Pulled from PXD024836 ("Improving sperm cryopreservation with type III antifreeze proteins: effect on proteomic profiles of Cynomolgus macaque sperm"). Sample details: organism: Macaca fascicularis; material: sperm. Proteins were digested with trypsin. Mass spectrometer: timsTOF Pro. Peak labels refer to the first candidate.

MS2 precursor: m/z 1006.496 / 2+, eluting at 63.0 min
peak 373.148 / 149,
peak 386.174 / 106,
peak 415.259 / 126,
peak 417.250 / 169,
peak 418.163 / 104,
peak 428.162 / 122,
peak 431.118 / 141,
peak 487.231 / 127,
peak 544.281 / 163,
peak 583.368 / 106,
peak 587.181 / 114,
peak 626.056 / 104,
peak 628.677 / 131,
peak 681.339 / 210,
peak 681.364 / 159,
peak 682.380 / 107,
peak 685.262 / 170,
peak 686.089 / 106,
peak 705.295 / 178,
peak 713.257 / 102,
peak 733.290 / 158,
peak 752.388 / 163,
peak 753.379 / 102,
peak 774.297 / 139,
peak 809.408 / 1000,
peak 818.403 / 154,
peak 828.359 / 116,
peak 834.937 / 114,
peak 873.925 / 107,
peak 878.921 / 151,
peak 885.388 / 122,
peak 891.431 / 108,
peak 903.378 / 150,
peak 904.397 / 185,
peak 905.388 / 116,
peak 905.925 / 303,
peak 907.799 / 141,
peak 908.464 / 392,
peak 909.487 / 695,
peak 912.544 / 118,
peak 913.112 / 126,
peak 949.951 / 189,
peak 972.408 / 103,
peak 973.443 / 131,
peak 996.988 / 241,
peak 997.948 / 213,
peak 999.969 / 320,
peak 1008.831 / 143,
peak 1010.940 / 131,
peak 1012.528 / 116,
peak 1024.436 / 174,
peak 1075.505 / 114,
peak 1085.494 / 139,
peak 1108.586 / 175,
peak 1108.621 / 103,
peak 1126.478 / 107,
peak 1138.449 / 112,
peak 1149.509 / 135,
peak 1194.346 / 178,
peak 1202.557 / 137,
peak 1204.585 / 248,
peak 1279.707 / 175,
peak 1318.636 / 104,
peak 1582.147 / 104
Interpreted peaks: none made
Likeliest peptide: no confident match